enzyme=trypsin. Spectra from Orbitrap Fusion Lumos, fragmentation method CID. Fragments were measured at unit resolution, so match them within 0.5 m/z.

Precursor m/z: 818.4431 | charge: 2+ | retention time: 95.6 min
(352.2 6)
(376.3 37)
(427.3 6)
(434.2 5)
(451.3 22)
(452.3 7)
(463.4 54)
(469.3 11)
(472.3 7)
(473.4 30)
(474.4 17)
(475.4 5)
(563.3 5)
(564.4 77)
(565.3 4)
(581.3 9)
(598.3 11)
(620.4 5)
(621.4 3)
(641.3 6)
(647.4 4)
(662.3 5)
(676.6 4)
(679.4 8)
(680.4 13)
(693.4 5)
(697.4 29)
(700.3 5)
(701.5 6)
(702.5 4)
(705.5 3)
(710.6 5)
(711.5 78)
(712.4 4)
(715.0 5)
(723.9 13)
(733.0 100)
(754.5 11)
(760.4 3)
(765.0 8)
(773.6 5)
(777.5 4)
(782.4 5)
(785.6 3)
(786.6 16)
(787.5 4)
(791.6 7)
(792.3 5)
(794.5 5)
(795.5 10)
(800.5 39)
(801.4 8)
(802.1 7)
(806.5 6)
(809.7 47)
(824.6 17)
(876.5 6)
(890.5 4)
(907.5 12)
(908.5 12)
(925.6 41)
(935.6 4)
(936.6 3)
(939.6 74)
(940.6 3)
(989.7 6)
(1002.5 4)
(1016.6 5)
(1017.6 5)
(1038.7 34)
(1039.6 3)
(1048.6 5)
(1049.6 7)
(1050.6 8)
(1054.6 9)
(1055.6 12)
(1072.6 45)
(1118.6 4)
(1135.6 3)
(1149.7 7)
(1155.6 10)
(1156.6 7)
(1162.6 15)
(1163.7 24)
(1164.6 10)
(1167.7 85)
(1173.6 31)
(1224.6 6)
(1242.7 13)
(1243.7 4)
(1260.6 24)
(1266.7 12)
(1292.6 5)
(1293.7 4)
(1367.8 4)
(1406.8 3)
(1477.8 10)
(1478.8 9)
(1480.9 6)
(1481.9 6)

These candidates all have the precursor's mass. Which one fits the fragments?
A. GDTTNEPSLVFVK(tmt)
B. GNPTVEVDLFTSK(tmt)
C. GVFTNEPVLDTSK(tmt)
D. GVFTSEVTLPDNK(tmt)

Answer: B (GNPTVEVDLFTSK(tmt)).

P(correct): 99%
Explained peaks: 352.2: b4-H2O; 376.3: y1; 451.3: b5-H2O; 463.4: y2; 469.3: b5; 564.4: y3; 565.3: y3+i; 581.3: b6-NH3; 598.3: b6; 679.4: b7-H2O; 680.4: b7-NH3; 693.4: y4-H2O; 697.4: b7; 711.5: y4; 712.4: y4+i; 723.9: y11-H2O²⁺; 733.0: y11²⁺; 794.5: b8-H2O; 806.5: y5-H2O; 809.7: parent-H2O²⁺; 824.6: y5; 907.5: b9-H2O; 908.5: b9-NH3; 925.6: b9; 939.6: y6; 940.6: y6+i; 1038.7: y7; 1039.6: y7+i; 1054.6: b10-H2O; 1055.6: b10-NH3; 1072.6: b10; 1149.7: y8-H2O; 1155.6: b11-H2O; 1167.7: y8; 1173.6: b11; 1242.7: b12-H2O; 1260.6: b12; 1266.7: y9; 1367.8: y10